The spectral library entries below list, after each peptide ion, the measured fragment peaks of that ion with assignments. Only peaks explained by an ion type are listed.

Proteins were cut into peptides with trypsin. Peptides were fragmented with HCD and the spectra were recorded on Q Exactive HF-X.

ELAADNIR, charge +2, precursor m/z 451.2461
659.35/1.00 (y6)
215.14/0.76 (a2)
588.32/0.75 (y5)
517.28/0.65 (y4)
175.12/0.43 (y1)
402.25/0.34 (y3)
296.16/0.18 (b3-H2O)
243.14/0.16 (b2)
115.09/0.15 (AA-CO internal)
143.08/0.13 (AA internal)
225.13/0.12 (b2-H2O)
288.21/0.10 (y2)
158.09/0.08 (y1-NH3)
102.06/0.08 (a1)
271.18/0.07 (y2-NH3)
Probability: 0.99

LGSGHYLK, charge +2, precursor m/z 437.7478
761.40/1.00 (y7)
704.38/0.32 (y6)
129.10/0.28 (y1-H2O)
171.11/0.27 (b2)
615.30/0.27 (b6)
381.21/0.27 (y7++)
147.11/0.27 (y1)
130.09/0.16 (y1-NH3)
143.12/0.16 (a2)
352.69/0.15 (y6++)
743.39/0.13 (y7-H2O)
423.27/0.13 (y3)
136.08/0.11 (imm(Y))
587.30/0.11 (a6)
617.35/0.11 (y5)
445.19/0.10 (SGHY internal)
428.74/0.10 (prec-H2O++)
110.07/0.10 (imm(H))
343.69/0.09 (y6-H2O++)
339.14/0.08 (GSGH internal)
260.20/0.08 (y2)
597.29/0.07 (b6-H2O)
282.12/0.06 (SGH internal)
372.20/0.05 (y7-H2O++)
301.13/0.05 (HY internal)
728.38/0.04 (b7)
309.18/0.04 (y5++)
452.23/0.04 (b5)
258.15/0.03 (b3)
195.09/0.03 (GH internal)
Probability: 0.99